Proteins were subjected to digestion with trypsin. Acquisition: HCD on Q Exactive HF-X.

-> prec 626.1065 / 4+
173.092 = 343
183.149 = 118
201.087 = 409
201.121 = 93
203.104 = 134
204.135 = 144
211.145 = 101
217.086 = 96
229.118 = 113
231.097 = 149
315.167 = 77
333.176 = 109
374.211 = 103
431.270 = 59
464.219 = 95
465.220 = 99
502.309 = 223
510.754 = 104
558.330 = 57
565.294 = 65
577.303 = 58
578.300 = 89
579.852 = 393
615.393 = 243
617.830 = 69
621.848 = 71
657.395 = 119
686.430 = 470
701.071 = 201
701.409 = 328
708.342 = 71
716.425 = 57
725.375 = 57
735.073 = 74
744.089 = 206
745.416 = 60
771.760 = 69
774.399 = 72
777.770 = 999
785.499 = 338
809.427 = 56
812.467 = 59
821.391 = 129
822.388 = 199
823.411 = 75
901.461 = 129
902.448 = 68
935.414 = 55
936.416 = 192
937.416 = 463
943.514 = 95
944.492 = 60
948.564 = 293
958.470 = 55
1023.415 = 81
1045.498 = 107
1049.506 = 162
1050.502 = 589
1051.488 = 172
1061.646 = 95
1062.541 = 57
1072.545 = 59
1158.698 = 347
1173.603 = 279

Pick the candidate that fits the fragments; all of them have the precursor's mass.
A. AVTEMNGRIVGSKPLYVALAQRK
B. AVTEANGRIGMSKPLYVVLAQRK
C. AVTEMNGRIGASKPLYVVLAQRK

A
Match counts for b and y ions: 13 for A, 6 for B and 7 for C.

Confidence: 0.99
Identified fragments: y3 (431.270), y4 (502.309), y10++ (579.852), y5 (615.393), prec-NH3++++ (621.848), y18+++ (657.395), y6 (686.430), y19+++ (701.071), y19+++ 13C (701.409), y20+++ (744.089), y21+++ (777.770), y7 (785.499), y8 (948.564), y9 (1061.646), y10 (1158.698)
Probably co-isolated: AELDNELMEGK, 2+, precursor 624.79. Ions: b2 (201.087), y2 (204.135), y3 (333.176), y4 (464.219), y5 (577.303), y8 (935.414)